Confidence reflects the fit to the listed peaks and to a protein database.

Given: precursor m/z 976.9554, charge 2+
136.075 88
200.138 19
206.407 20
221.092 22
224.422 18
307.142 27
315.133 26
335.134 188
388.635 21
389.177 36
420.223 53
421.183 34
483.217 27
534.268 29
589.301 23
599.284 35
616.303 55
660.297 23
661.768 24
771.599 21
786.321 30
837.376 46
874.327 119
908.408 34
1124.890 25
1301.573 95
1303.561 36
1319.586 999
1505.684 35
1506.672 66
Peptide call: YGNISVPNAEASTDINC[+57.0215]K (99%)
PTMs: carbamidomethylation on C17; Molecular formula: C81H129N23O31S; Theoretical neutral mass: 1951.8946 Da; Precursor mass error: +0.9 ppm; Explained intensity: 75%; Backbone bonds with an ion: 9 of 17; Source protein: Adhesin domain-containing protein (SAMN05444388_115105, A0A1M5V2C2); Position in protein: 137-154; Taxon: Flavobacterium johnsoniae; Neutral mass: 1951.896 Da
Fragment annotation: y2 +C[+57.0215]K = 307.142, y3 +N = 421.183, y4 +I = 534.268, y7 +STD = 837.376, y8 +A = 908.408, y12 = 1319.586, y12 2+ = 660.297, y14 +SV = 1505.684, b2 +YG = 221.092, b3 +N = 335.134, y12-H2O = 1301.573, b6-H2O = 616.303, internal PNAEA = 483.217, Y immonium = 136.075

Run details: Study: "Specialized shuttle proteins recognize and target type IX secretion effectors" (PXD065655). Sample organism: Flavobacterium johnsoniae. Experimental condition: strain: CJ1827 (streptomycin-resistant derivative of ATCC 17061); material: cell lysate; medium: Casitone Yeast Extract (CYE); extract: anti-GFP co-immunoprecipitation after DSSO cross-linking. Protease for the digest: trypsin. Instrument for these spectra: Q Exactive Plus. Processing: isotope clusters collapsed and converted to charge 1; other peaks left as measured.